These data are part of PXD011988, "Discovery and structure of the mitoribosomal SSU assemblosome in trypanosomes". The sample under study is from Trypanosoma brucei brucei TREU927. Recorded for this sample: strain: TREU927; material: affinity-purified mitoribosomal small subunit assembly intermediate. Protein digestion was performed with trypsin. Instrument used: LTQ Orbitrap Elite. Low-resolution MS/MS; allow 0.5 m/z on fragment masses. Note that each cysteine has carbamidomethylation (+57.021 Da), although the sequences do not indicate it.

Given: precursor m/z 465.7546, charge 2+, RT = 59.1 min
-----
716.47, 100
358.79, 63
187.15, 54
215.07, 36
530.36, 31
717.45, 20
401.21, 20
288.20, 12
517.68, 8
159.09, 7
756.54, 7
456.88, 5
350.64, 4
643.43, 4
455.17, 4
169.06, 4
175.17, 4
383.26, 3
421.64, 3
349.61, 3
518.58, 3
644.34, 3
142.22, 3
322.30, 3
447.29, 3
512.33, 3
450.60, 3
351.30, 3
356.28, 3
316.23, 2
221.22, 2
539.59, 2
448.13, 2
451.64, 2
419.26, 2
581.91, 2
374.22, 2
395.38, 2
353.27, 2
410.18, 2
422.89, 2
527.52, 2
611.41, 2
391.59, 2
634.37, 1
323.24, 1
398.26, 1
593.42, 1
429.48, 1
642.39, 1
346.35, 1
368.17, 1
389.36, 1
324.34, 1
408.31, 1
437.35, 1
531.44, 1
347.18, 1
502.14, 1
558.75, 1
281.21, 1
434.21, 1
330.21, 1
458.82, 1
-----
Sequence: DVWELLR, 99%
Mods: none; Intensity explained: 77%; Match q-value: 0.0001; Neutral mass: 929.495 Da
Peak labels: 159.09 = Imm-W; 175.17 = y1; 187.15 = a2; 215.07 = b2; 288.20 = y2; 358.79 = y5++; 401.21 = b3 or y3; 456.88 = p-H2O++; 530.36 = y4; 531.44 = y4 M+1; 643.43 = b5; 716.47 = y5; 717.45 = y5 M+1; 756.54 = b6